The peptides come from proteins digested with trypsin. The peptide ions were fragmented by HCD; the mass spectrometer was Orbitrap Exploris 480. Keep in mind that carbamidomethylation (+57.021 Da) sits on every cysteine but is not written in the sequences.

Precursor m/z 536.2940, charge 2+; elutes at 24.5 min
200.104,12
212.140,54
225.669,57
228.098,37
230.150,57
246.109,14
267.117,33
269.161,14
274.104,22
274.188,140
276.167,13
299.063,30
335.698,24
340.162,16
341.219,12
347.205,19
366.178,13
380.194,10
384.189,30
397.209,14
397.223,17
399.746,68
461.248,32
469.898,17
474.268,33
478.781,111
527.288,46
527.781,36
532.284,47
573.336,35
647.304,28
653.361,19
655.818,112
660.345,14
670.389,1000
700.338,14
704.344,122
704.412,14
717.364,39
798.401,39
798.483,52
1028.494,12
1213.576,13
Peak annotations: 274.188 = y2; 474.268 = y4; 573.336 = y5; 670.389 = y6; 335.698 = y6^2; 798.483 = y7; 399.746 = y7^2; 478.781 = y9^2; 274.104 = b3; 798.401 = b8; 653.361 = y6-NH3; 384.189 = b4-H2O; 246.109 = a3; 527.288 = p-H2O^2; 527.781 = p-NH3^2; 212.140 = internal TK-H2O; 230.150 = internal TK; 397.209 = internal PVAE
Peptide candidates:
* DGTKPVAEVR: 99%
Molecular formula: C45H78N14O16 | Error: +1.3 ppm | Share of listed intensity explained: 71% | Observed mass: 1070.573 Da | Peptide ends: one end was not made by the enzyme